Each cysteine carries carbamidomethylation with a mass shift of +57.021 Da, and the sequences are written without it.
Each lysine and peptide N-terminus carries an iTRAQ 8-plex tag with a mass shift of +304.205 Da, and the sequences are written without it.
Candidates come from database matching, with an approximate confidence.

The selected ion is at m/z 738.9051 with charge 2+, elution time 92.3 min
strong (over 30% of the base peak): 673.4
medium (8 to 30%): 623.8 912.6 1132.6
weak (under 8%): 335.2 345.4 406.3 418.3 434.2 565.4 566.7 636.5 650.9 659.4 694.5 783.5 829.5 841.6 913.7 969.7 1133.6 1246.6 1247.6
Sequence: LFEFAGYNVL [99%]
Theoretical neutral mass: 1475.7967 Da
Precursor mass error: -0.7 ppm
Bonds covered: 6 of 9
From protein: Arginine--tRNA ligase, cytoplasmic (Rars1, P40329)
Location: 224-233
Measured neutral mass: 1475.796 Da
Peptide ends: one end was not made by the enzyme
Residues whose order the peaks leave open: F2-E3, A5-G6, V9-L10
Matched peaks: 345.4 = y3, 418.3 = b1, 694.5 = b3, 841.6 = b4, 912.6 = y8 or b5, 969.7 = b6, 1132.6 = b7, 1133.6 = b7 M+1, 1246.6 = b8, 1247.6 = b8 M+1

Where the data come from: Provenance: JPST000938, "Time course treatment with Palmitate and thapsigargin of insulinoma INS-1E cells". The biological material was derived from Rattus rattus. Sample details: material: INS-1E insulinoma cells; strain: INS-1E. enzyme=trypsin. Peptides were fragmented with CID and the spectra were recorded on LTQ Orbitrap Velos. The fragment scans are low resolution (about ±0.5 m/z).